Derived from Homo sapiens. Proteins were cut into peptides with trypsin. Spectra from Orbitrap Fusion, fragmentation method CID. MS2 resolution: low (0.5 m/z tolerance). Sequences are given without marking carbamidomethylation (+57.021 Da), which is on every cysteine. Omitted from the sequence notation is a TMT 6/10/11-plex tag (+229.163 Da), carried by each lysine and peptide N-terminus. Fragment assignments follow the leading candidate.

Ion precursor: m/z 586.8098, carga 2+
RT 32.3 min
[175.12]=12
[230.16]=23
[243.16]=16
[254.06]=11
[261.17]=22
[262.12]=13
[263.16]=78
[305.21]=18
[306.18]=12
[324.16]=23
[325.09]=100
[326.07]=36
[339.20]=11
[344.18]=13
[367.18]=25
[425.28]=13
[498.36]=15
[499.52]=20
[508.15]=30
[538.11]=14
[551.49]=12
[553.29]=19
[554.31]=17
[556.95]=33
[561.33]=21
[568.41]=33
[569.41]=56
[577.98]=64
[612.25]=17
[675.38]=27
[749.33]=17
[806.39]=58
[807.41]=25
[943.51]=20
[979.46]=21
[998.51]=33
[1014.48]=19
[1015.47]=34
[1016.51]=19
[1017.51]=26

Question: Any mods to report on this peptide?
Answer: No modification to report.

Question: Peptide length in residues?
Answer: Its length is 9 residues.

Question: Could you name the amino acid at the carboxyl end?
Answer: R, that is, arginine.

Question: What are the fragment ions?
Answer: y1 +R at 175.12 | y4 +PPE at 498.36 | y6 +GG at 612.25 | y7 +H at 749.33 | y8 +G at 806.39 | b1 +H at 367.18 | b3 +GH at 561.33 | b5 +GG at 675.38 | b8 +PPE at 998.51 | a1 at 339.20 | precursor-H2O++ at 577.98 | y8 M+1 at 807.41

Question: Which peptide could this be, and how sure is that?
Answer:
1. HGHGGPPER (very high)

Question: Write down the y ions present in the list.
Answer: y1, y4, y6, y7 and y8.